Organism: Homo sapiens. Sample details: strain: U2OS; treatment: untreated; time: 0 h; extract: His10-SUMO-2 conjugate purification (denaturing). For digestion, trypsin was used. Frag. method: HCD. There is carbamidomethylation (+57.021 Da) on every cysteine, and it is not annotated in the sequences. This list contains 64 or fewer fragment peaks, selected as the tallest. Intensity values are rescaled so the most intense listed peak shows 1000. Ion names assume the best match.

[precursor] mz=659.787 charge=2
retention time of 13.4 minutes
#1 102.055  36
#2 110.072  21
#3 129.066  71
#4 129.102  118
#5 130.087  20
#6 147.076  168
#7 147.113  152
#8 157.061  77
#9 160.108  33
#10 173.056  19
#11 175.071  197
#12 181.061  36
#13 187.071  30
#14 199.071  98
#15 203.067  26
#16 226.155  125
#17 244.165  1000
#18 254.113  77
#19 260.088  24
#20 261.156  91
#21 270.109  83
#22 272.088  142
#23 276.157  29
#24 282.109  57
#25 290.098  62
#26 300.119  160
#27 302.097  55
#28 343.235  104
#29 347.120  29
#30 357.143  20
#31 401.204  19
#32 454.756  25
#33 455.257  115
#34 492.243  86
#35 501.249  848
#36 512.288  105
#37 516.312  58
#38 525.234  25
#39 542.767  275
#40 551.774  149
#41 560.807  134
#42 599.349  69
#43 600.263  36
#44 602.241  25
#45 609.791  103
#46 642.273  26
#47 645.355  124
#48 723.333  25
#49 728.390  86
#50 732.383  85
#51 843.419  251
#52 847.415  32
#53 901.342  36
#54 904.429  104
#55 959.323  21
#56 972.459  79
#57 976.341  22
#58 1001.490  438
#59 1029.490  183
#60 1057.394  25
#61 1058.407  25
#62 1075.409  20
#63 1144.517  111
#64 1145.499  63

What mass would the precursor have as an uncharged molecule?
It is 1317.559 Da, since (m/z − 1.00728) × 2 gives that value.

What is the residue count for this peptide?
12 amino acid residues.

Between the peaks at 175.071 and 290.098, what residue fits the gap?
The gap comes to 115.027. The residue that fits is aspartate (D), residue mass 115.027.

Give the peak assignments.
mz,ion
147.113,y1 +K
244.165,y2 +P
343.235,y3 +V
599.349,y5 +QQ
728.390,y6 +E
843.419,y7 +D
972.459,y8 +E
1029.490,y9 +G
1144.517,y10 +D
175.071,b2 +SS
290.098,b3 +D
347.120,b4 +G
976.341,b9
1075.409,b10 +V
129.102,y1-H2O
130.087,y1-NH3
226.155,y2-H2O
157.061,b2-H2O
272.088,b3-H2O
959.323,b9-NH3
1057.394,b10-H2O
1058.407,b10-NH3
147.076,a2
173.056,int. DG
187.071,int. GE
203.067,int. SD
260.088,int. SDG
302.097,int. DGE
102.055,Imm-E

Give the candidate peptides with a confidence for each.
{"SSDGEDEQQVPK": "90%"}